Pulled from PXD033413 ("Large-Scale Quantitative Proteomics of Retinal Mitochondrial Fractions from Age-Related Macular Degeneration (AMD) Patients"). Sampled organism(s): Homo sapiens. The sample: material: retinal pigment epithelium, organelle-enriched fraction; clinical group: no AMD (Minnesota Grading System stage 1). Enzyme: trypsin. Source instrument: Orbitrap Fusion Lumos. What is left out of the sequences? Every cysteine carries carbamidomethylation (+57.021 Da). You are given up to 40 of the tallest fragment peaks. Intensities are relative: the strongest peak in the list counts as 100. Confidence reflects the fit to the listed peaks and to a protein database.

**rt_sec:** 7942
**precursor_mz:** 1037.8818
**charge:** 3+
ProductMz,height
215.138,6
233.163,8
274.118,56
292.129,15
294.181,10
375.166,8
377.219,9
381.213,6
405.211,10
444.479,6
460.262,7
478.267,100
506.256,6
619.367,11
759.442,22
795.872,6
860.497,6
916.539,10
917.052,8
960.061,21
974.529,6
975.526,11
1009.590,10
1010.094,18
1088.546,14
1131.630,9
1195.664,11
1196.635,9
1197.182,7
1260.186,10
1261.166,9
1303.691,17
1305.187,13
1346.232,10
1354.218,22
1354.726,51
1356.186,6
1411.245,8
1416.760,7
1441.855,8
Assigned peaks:
478.267	y4
274.118	b3-H2O
1354.726	y25++ M+1
1354.218	y25++
759.442	y7
960.061	y18++
1010.094	y19++ M+1
1303.691	y24++
292.129	b3
1195.664	y22++
405.211	b4
294.181	y2
1260.186	y23++
1009.590	y19++
916.539	y17++
1261.166	b24++
377.219	a4
460.262	y4-H2O
381.213	y3
506.256	b5
860.497	y8
974.529	y9
215.138	int. IT
Best match: GSFITSEEQDVSPRPAPLLLNTPAIPSFK
Confidence: near certain
Modifications: none
Calculated mass: 3110.6288 Da
Explained intensity: 75%
Backbone bonds with an ion: 15 of 28
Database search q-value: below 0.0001
Source protein: Alpha-methylacyl-CoA racemase (AMACR, Q9UHK6)
Protein's organism: Homo sapiens